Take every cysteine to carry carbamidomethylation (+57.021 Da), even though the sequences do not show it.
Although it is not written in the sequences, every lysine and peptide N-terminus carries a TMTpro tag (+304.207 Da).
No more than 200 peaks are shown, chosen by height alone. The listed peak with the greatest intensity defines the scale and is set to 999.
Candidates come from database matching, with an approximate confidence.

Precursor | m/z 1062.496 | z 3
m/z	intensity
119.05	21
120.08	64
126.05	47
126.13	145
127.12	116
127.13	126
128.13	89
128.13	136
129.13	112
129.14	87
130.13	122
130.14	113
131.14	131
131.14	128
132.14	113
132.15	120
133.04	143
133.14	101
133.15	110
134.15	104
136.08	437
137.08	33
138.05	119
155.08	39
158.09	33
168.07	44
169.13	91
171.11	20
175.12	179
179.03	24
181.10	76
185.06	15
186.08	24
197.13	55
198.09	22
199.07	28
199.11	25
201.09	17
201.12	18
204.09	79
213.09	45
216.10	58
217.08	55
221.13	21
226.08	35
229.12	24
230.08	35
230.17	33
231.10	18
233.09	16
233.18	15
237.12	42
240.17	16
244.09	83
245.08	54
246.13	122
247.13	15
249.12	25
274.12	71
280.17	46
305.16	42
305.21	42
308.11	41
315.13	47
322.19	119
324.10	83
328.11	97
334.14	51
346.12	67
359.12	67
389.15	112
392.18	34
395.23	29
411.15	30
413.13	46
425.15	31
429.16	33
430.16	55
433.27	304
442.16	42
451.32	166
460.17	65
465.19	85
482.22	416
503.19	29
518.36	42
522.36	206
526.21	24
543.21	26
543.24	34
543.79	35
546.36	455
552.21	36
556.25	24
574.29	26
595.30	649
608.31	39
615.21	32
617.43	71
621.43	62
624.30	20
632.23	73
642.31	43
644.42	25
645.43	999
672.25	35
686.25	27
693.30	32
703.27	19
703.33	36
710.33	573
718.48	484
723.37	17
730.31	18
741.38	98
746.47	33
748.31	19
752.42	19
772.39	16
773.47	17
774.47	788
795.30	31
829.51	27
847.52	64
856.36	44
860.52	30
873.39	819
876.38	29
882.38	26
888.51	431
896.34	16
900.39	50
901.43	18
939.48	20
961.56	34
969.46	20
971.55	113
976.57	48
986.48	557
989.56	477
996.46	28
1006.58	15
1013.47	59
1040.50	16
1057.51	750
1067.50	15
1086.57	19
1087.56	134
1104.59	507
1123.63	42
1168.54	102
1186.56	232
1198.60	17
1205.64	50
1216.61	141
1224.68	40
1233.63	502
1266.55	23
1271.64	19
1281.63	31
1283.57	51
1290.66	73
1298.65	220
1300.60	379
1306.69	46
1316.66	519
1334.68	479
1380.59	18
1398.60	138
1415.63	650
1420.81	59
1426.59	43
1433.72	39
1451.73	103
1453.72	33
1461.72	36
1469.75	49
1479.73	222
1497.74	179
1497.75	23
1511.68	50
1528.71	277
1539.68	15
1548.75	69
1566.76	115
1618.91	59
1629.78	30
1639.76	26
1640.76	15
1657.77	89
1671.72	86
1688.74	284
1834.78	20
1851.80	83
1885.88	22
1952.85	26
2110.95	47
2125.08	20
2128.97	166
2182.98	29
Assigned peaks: immonium F 120.08 | reporter ion 126.13 | reporter ion 127.12 | reporter ion 127.13 | reporter ion 128.13 | reporter ion 128.13 | reporter ion 129.13 | reporter ion 129.14 | reporter ion 130.13 | reporter ion 130.14 | reporter ion 131.14 | reporter ion 131.14 | reporter ion 132.14 | reporter ion 132.15 | immonium C(cam) 133.04 | reporter ion 133.14 | reporter ion 133.15 | reporter ion 134.15 | immonium Y 136.08 | immonium Y M+1 137.08 | y1-NH3 158.09 | y1 175.12 | internal NT-H2O 198.09 | internal TD-H2O 199.07 | internal EA 201.09 | internal VE-CO 201.12 | internal ET-H2O 213.09 | internal NT 216.10 | internal TD 217.08 | internal EN-H2O 226.08 | internal VE 229.12 | internal DN 230.08 | internal ET 231.10 | internal EN 244.09 | internal DE 245.08 | internal CI-CO 246.13 | internal CI-CO M+1 247.13 | internal CI 274.12 | y2-NH3 305.16 | cleaved tag 305.21 | internal NEA 315.13 | y2 322.19 | internal YC 324.10 | internal TDE-H2O 328.11 | internal TDE 346.12 | internal DNE 359.12 | internal CID 389.15 | internal LYD 392.18 | internal TYC 425.15 | internal DNEA 430.16 | b1 433.27 | internal ENTD 460.17 | y3-NH3 465.19 | y3 482.22 | internal CIDN 503.19 | a2 518.36 | b2 546.36 | internal YCID 552.21 | y4 595.30 | a3 617.43 | b3 645.43 | y5-NH3 693.30 | y5 710.33 | a4 746.47 | b4 774.47 | y6-NH3 856.36 | a5 860.52 | y6 873.39 | b5 888.51 | a6 961.56 | y7-NH3 969.46 | b6-H2O 971.55 | y7 986.48 | b6 989.56 | y8-NH3 1040.50 | y8 1057.51 | b7-H2O 1086.57 | b7-NH3 1087.56 | b7 1104.59 | y9-H2O 1168.54 | y9 1186.56 | a8 1205.64 | b8-NH3 1216.61 | b8 1233.63 | y10-NH3 1283.57 | y10 1300.60 | a9 1306.69 | b9-H2O 1316.66 | b9 1334.68 | y11-NH3 1398.60 | y11 1415.63 | a10 1469.75 | b10-H2O 1479.73 | b10 1497.74 | y12-NH3 1511.68 | y12 1528.71 | a11 1629.78 | b11-H2O 1639.76 | b11-H2O M+1 1640.76 | b11 1657.77 | y13-NH3 1671.72 | y13 1688.74 | y14-NH3 1834.78 | y14 1851.80 | b13 1885.88 | y15 1952.85 | b15-H2O 2110.95 | b15 2128.97 | b16-NH3 2182.98
Likeliest peptide: QLVENTDETYCIDNEALYDICFR
Probability: 99%
Modifications: only the fixed ones
Calculated monoisotopic mass: 3184.4654 Da
Bond coverage: 22 of 22
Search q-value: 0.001
Peptide ends: one end was not made by the enzyme

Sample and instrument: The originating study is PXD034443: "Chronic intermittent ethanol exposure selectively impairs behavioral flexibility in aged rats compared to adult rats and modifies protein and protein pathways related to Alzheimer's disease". This sample is of Rattus norvegicus origin. Conditions of this sample: material: hippocampus; time: young adult (8 weeks old at start); tmt mix: ethanol gavage and water gavage rats; fraction: 13. Digestion of the proteins employed trypsin. MS instrument: Q Exactive HF.